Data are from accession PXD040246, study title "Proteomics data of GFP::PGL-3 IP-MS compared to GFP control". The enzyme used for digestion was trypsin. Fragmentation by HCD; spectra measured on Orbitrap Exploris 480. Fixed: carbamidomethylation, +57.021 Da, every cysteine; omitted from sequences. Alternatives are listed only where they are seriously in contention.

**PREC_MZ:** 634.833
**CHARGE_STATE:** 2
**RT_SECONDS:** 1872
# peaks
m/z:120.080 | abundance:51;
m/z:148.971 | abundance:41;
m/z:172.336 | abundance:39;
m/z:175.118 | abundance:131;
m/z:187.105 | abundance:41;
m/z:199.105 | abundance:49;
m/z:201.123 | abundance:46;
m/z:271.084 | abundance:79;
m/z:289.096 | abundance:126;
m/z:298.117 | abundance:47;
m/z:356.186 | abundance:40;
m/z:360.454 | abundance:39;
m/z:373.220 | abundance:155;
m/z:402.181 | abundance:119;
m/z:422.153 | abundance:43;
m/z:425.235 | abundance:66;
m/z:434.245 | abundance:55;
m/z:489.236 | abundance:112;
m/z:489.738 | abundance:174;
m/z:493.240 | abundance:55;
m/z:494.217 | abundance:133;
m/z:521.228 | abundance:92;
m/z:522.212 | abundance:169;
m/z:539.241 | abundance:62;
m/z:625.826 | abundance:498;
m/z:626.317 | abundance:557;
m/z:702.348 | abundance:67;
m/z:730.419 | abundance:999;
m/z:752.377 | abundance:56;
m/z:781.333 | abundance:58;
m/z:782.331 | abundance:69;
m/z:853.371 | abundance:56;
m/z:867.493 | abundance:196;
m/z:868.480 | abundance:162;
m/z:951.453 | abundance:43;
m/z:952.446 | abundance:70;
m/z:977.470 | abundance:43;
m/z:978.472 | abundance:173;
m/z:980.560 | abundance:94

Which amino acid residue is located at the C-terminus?
Arginine (R)

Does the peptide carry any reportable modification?
No.

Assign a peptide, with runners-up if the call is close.
QCIHPFIPTR
Assignment confidence: confident
Could also be: none

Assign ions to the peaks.
730.419: y6; 626.317: precursor-NH3++; 625.826: precursor-H2O++; 867.493: y7; 522.212: b4-NH3; 373.220: y3; 175.118: y1; 289.096: b2; 402.181: b3; 980.560: y8; 521.228: b4-H2O; 271.084: b2-H2O; 425.235: y7-H2O++; 539.241: b4; 434.245: y7++; 120.080: imm. F

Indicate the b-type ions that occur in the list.
b2, b3 and b4.

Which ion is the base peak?
Assignment for m/z 730.419: y6, i.e. the last 6 residues (PFIPTR), charge 1+.